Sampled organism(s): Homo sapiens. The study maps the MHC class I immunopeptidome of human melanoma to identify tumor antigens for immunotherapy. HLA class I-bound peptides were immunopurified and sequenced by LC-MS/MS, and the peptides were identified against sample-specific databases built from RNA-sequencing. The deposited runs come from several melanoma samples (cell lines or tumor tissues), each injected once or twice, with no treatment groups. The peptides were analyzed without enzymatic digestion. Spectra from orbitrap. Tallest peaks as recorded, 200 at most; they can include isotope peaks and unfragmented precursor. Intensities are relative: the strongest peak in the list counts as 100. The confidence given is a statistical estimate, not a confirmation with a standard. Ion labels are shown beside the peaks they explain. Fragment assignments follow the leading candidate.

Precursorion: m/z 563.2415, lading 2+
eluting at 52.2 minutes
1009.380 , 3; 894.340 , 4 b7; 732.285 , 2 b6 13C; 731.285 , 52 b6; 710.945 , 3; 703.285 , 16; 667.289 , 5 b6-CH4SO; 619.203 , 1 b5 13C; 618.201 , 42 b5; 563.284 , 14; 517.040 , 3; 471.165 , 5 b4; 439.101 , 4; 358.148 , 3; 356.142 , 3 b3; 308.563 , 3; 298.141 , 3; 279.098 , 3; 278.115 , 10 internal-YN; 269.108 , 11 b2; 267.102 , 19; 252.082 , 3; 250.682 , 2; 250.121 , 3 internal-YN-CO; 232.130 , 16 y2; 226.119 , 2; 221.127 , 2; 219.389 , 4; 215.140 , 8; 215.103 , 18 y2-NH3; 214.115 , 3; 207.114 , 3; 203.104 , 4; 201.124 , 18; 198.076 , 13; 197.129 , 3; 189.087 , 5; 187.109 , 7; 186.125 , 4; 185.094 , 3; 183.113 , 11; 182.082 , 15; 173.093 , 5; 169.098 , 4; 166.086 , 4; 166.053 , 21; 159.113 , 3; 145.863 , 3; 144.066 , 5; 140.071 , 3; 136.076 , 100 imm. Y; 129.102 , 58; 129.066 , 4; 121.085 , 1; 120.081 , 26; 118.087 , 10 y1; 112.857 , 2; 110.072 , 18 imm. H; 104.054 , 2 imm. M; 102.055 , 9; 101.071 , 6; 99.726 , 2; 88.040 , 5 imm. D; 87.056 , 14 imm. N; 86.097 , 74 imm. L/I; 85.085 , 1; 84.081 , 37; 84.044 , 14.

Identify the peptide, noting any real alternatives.
MHSDM(+15.99)IYNV (confidence 0.99)

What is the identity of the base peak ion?
Peak at m/z 136.076, assigned imm. Y: the immonium ion of tyrosine.

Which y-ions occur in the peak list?
y1 and y2.

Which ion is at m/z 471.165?
Ion b4 is the peak at m/z 471.165: the first 4 residues (MHSD), charge 1+.

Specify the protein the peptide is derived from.
Coronin-1C (CORO1C, Q9ULV4), residues 172 to 180.